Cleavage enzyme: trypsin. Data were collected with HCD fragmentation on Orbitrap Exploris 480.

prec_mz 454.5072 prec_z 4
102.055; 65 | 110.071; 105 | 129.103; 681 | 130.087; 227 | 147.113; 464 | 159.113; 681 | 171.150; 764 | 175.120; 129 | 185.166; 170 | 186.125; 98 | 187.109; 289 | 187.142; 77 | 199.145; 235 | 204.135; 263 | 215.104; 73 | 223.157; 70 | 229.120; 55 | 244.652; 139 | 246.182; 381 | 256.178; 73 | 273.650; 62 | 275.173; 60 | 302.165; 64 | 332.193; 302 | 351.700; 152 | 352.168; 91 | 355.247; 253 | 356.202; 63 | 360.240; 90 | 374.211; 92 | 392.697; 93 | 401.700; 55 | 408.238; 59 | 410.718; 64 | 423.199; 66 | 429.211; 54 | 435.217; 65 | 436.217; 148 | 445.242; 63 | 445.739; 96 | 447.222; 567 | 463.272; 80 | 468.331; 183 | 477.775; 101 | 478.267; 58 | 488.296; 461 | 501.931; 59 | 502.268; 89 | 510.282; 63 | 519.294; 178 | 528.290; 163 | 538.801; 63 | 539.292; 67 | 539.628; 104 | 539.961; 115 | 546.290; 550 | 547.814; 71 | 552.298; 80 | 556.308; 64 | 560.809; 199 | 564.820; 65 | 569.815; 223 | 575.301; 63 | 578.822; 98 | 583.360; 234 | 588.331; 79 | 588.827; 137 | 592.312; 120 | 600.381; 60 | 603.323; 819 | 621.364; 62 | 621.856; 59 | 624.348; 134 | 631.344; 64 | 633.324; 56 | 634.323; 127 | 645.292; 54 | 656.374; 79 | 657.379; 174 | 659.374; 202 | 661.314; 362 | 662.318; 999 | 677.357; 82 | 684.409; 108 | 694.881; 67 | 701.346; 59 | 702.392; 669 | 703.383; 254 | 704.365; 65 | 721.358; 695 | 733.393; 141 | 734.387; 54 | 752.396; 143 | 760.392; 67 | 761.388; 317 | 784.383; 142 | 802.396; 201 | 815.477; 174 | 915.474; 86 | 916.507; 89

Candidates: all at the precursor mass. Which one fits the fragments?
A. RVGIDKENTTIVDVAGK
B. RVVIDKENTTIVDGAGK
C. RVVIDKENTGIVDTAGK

Answer B: RVVIDKENTTIVDGAGK.

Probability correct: 99%
Fragment matches: 102.055 -> immonium E, 129.103 -> y1-H2O, 130.087 -> y1-NH3, 147.113 -> y1, 186.125 -> y2-H2O, 187.109 -> y2-NH3, 204.135 -> y2, 256.178 -> b2, 273.650 -> y6^2, 275.173 -> y3, 332.193 -> y4, 355.247 -> b3, 429.211 -> y5-H2O, 447.222 -> y5, 468.331 -> b4, 477.775 -> b8^2, 519.294 -> b9-H2O^2, 546.290 -> y6, 569.815 -> b10-H2O^2, 578.822 -> b10^2, 583.360 -> b5, 659.374 -> y7